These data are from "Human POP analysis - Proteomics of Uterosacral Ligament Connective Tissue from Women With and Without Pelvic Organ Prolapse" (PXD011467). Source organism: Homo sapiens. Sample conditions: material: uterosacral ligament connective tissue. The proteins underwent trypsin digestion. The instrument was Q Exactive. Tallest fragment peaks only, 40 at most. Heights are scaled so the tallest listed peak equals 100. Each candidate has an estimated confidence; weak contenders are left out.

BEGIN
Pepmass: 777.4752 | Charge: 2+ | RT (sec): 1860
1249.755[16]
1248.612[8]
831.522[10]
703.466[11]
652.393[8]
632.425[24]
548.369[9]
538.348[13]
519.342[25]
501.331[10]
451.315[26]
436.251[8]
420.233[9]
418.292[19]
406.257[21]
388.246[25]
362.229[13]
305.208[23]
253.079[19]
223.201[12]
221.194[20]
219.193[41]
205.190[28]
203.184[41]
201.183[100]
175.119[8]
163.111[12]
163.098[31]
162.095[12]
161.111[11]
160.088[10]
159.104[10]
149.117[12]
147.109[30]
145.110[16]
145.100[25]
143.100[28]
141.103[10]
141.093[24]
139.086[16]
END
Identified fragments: y1 = 451.315, b2 = 519.342, b3 = 632.425, tag ion = 305.208, b1 = 406.257, y2 = 538.348, b4 = 703.466, b5 = 831.522, b2-H2O = 501.331, y3 = 652.393
Interpretation: (itraq8)-TLLAQANSK(itraq8) 0.99
Formula: C54[13C]14H120N18[15N]2O20 | Monoisotopic mass: 1552.9398 Da | Share of listed intensity explained: 22% | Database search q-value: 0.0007 | From protein: Laminin subunit beta-1 (LAMB1, P07942) | Organism: Homo sapiens | Observed mass: 1552.936 Da